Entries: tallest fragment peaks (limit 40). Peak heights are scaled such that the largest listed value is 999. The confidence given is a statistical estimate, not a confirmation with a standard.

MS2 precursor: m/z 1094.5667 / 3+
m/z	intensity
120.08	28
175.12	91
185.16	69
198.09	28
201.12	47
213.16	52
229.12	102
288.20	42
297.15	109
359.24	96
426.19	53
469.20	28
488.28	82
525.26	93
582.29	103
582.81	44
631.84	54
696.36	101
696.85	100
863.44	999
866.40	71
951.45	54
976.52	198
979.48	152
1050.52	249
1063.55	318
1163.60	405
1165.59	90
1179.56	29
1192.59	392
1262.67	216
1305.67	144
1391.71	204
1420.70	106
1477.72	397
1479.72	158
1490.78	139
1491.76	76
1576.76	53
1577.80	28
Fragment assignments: 175.12 y1 +R, 288.20 y2 +I, 359.24 y3 +A, 488.28 y4 +E, 863.44 y7 +PFM, 976.52 y8 +L, 1063.55 y9 +S, 1192.59 y10 +E, 1305.67 y11 +I, 1420.70 y12 +D, 1477.72 y13 +G, 213.16 b2 +VI, 866.40 b9, 979.48 b10 +I, 1050.52 b11 +A, 1163.60 b12 +I, 582.29 b12²⁺, 1262.67 b13 +V, 631.84 b13²⁺, 1391.71 b14 +E, 696.36 b14²⁺, 1490.78 b15 +V, 185.16 a2, 201.12 int TV, 229.12 int DI, 120.08 Imm-F
Candidate peptides: {"VIAGSEGHDIAIVEVGGTVGDIESLPFMEAIR": 0.99}
Elemental formula: C144H233N37O48S
Calculated monoisotopic mass: 3280.6649 Da
Error: +4.1 ppm
Intensity explained: 84%
Cleavages seen: 19 of 31
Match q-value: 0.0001
From protein: CTP synthase (pyrG, Q9KPC4)
Residues: 127-158
Protein's organism: Vibrio cholerae

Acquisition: The specimen is from Vibrio cholerae O1 biovar El Tor str. N16961. Conditions of this sample: material: cell lysate immunoprecipitate; genotype: wild type with SPA-tagged vcdP over-expression plasmid; treatment: anti-FLAG pull-down; medium: LB; time: mid-log phase. The peptides come from proteins digested with trypsin. Acquisition: HCD on Q Exactive Plus.